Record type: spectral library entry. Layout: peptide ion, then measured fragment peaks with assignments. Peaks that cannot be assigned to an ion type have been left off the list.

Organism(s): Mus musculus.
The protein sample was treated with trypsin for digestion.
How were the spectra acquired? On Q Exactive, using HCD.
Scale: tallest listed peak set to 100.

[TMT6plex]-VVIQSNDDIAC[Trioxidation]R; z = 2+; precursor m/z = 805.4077
157.109 = 2 = y1-H2O+;
158.093 = 6 = y1-NH3+;
175.119 = 100 = y1+;
230.171 = 39 = whole tag;
301.244 = 14 = a1+;
326.113 = 30 = y2+;
329.239 = 25 = b1+;
397.151 = 9 = y3+;
400.312 = 4 = a2+;
428.308 = 29 = b2+;
510.236 = 2 = y4+;
513.397 = 3 = a3+;
541.392 = 15 = b3+;
641.457 = 2 = a4+;
669.451 = 10 = b4+;
756.482 = 2 = b5+;
870.522 = 2 = b6+;
985.554 = 3 = b7+;
1082.562 = 1 = b8-H2O+;
1083.554 = 3 = b8-NH3+;
1100.580 = 13 = b8+;
1213.663 = 2 = b9+;
1284.696 = 1 = b10+
Probability: 0.90